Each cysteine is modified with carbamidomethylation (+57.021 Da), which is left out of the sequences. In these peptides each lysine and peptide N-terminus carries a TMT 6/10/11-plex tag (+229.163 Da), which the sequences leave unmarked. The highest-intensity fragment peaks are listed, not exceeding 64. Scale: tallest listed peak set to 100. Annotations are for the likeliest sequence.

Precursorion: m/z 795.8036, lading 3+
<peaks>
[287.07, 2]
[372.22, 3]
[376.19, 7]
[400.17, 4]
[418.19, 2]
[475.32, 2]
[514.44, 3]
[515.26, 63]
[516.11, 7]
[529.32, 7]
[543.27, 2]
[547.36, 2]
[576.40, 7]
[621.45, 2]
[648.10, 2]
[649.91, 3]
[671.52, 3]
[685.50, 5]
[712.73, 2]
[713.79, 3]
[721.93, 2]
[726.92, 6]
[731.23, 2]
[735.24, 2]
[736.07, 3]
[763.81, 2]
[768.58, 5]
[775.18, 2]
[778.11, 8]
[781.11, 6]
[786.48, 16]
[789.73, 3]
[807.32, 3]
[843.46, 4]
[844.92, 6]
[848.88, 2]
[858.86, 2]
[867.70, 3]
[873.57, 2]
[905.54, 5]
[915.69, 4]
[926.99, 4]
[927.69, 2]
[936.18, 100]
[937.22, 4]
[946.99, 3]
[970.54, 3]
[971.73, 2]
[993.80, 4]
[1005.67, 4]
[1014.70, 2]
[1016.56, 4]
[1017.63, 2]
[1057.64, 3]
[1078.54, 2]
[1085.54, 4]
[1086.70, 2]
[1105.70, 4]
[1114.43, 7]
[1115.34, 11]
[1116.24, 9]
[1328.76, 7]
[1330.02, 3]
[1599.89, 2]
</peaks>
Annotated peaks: {"y14^2": 936.18, "b3": 515.26, "y5": 786.48, "b6^2": 529.32, "y1": 376.19, "y11": 1328.76, "y3": 576.40, "b3 M+1": 516.11, "b11-18^2": 726.92, "b14^2": 905.54, "b10^2": 685.50, "y5-18": 768.58, "b2": 400.17, "b16^2": 1005.67, "y12^2": 843.46, "y15^2": 993.80, "y14-18^2": 926.99, "y7": 1016.56, "y4-18": 671.52, "b9^2": 649.91, "b15-18^2": 946.99, "b11^2": 736.07, "a2": 372.22, "b6": 1057.64, "y2": 475.32, "b12": 1599.89, "y7 M+1": 1017.63}
ID: GLN[+0.9840]GQKPSGATEPITVK
Confidence: confident
Modifications: deamidation on N3
Formula: C97[13C]12H184N23[15N]3O32
Calculated mass: 2384.3884 Da
Precursor error: +0.3 ppm
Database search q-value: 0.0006
Protein: ELAV-like protein 4 (ELAVL4, P26378)
Protein positions: 197-213
Protein's organism: Homo sapiens
Observed mass: 2384.389 Da
Residues the ladder does not order: G1-L2, G4-Q5, P7-G9, P13-I14

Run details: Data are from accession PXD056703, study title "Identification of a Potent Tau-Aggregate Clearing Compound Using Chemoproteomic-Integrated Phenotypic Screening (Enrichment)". The sample was sourced from Homo sapiens. The proteins underwent trypsin digestion. These are CID spectra acquired on Orbitrap Fusion Lumos. Fragment tolerance: 0.5 m/z.